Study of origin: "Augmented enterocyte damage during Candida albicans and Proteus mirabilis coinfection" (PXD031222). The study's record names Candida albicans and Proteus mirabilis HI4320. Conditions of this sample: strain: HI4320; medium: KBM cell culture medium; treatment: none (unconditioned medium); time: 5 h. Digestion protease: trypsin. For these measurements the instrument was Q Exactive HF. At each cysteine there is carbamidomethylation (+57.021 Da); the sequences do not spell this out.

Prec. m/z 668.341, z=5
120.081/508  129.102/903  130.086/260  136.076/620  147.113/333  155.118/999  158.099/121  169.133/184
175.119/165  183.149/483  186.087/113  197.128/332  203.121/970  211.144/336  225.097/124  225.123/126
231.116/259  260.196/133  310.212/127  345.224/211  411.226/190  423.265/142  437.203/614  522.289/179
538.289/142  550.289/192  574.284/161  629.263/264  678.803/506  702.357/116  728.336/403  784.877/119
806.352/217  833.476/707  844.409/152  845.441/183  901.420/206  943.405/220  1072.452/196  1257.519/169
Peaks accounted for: 147.113 = y1 +K, 260.196 = y2 +L, 423.265 = y3 +Y, 538.289 = y4 +D, 833.476 = y7 +PVV, 231.116 = b2 +VM, 129.102 = y1-H2O, 130.086 = y1-NH3, 203.121 = a2, 411.226 = PVVD internal, 574.284 = PVVDY internal, 120.081 = F immonium, 136.076 = Y immonium
Match: VMVTSHLGRPTEGEYNEEFSLKPVVDYLK [0.60]